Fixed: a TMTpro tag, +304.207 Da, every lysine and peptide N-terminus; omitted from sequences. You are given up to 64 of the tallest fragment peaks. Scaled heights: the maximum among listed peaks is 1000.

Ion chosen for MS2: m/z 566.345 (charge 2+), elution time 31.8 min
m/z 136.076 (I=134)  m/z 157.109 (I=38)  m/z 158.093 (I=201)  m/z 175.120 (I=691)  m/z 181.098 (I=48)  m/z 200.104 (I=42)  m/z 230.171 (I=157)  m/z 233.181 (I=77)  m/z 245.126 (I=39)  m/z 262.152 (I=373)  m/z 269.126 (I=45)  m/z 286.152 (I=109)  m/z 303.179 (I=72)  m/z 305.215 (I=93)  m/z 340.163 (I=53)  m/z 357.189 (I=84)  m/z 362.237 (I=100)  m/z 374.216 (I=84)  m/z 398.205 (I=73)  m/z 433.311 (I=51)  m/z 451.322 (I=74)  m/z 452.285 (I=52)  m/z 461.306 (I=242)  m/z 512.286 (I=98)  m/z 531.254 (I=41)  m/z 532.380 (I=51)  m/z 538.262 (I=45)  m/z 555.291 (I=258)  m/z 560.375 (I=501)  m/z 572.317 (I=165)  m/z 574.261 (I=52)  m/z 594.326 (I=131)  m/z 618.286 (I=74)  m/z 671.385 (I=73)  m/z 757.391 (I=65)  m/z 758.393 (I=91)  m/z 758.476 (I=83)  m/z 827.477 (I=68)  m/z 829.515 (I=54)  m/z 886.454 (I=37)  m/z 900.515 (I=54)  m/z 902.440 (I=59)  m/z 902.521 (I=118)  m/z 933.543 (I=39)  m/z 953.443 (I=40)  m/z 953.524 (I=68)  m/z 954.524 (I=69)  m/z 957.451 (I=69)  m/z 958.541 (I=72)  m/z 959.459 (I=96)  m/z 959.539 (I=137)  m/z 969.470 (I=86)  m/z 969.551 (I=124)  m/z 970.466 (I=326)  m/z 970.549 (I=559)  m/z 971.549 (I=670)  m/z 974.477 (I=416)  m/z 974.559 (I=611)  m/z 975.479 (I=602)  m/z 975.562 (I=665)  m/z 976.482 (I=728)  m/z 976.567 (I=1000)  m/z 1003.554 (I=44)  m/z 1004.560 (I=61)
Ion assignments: {"y1 +R": 175.120, "y2 +Q": 303.179, "y3 +A": 374.216, "y5 +PT": 572.317, "y6 +V": 671.385, "b1 +G": 362.237, "b2 +V": 461.306, "b3 +V": 560.375, "b5 +PT": 758.476, "b6 +A": 829.515, "y1-18": 157.109, "y1-17": 158.093, "y2-17": 286.152, "y3-17": 357.189, "y5-17": 555.291, "a2": 433.311, "a3": 532.380, "int. PTAQ": 398.205, "cleaved tag": 305.215}
Likeliest peptide: GVVPTAQR, 0.99
PTMs: only the fixed ones | Share of listed intensity explained: 26% | Bonds covered: 6 of 7 | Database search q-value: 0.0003 | Source protein: Brain mitochondrial carrier protein 1 (Slc25a14, Q9Z2B2) | Protein positions: 199-206 | Order not fixed by the main ion series: P4-T5

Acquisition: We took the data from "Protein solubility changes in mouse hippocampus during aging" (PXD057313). Source species: Mus musculus. Conditions of this sample: run type: fraction series; material: hippocampus; fraction: 40. Digestion: trypsin. Tandem mass spectra were obtained on Orbitrap Exploris 480 by means of HCD fragmentation.